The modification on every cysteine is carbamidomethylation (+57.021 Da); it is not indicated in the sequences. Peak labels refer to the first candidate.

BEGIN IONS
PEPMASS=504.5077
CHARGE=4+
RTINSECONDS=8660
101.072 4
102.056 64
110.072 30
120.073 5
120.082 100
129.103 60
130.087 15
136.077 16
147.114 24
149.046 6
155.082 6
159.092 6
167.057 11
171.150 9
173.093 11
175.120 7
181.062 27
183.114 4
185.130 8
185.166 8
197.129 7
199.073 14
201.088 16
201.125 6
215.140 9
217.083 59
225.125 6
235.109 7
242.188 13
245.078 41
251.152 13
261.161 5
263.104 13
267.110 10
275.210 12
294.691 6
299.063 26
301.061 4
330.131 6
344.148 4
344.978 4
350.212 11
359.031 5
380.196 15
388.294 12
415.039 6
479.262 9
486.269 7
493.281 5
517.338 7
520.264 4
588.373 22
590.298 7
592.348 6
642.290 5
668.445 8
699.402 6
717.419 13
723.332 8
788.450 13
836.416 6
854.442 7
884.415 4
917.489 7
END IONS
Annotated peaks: {"imm. E": 102.056, "imm. H": 110.072, "imm. F": 120.082, "y1-18": 129.103, "y1-17": 130.087, "y1": 147.114, "int(EA-28)": 173.093, "int(EA)": 201.088, "a2": 217.083, "int(FD-28)": 235.109, "int(LK)": 242.188, "b2": 245.078, "int(LH)": 251.152, "int(IF)": 261.161, "int(FD)": 263.104, "int(HE)": 267.110, "y2": 275.210, "y5^2+": 294.691, "int(EAE)": 330.131, "b3": 344.148, "y6-18^2+": 350.212, "int(LHE)": 380.196, "y3": 388.294, "int(EVLH)": 479.262, "int(LHEI)": 493.281, "y4": 517.338, "y13^3+": 520.264, "y5": 588.373, "y10^2+": 590.298, "y6-18": 699.402, "y6": 717.419, "b6": 723.332, "y7": 788.450, "b7": 836.416, "y8": 917.489}
Likeliest peptide: DEVLHEIFDEAEAELKK - 99%
PTMs: none; Elemental formula: C89H139N21O32; Monoisotopic mass: 2013.9895 Da; Mass error: +6.0 ppm; Species: Candida albicans; Measured neutral mass: 2014.002 Da

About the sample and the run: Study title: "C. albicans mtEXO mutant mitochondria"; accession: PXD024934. Biological source: Candida albicans. Digestion of the proteins employed trypsin. Acquisition: HCD on LTQ Orbitrap Elite.